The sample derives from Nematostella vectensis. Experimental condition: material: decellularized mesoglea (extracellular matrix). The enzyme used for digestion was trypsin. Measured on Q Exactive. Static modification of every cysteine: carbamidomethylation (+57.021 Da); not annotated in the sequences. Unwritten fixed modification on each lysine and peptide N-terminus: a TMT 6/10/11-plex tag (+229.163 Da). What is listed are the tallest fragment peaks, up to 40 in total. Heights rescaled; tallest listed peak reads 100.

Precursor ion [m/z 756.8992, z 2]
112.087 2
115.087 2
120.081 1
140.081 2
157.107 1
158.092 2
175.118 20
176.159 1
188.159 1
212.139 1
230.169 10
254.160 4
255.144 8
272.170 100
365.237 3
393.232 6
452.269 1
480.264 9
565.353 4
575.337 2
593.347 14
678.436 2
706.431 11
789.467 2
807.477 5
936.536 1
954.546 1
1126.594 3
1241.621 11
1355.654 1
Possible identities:
#1 YSLITFGDDPR, 99%
Mods: only the fixed ones; Chemical formula: C66[13C]4H106N15[15N]O21; Calculated mass: 1511.7823 Da; Mass error: +1.0 ppm; Bonds covered: 9 of 10; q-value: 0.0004; Protein match: VWFA domain-containing protein (NEMVEDRAFT_v1g207953, A7S7E3); Protein's organism: Nematostella vectensis; Neutral mass: 1511.784 Da; Stretches of unproven order: G7-D8
What each peak is:
y_1: 175.118
y_2: 272.170
b_1: 393.232
b_2: 480.264
b_3: 593.347
b_4: 706.431
b_5: 807.477
b_6: 954.546
b_8: 1126.594
b_9: 1241.621
y_1-H2O: 157.107
y_1-NH3: 158.092
y_2-H2O: 254.160
y_2-NH3: 255.144
b_3-H2O: 575.337
b_5-H2O: 789.467
b_6-H2O: 936.536
a_1: 365.237
a_2: 452.269
a_3: 565.353
a_4: 678.436
imm R-NH3: 112.087
imm F: 120.081
intact tag: 230.169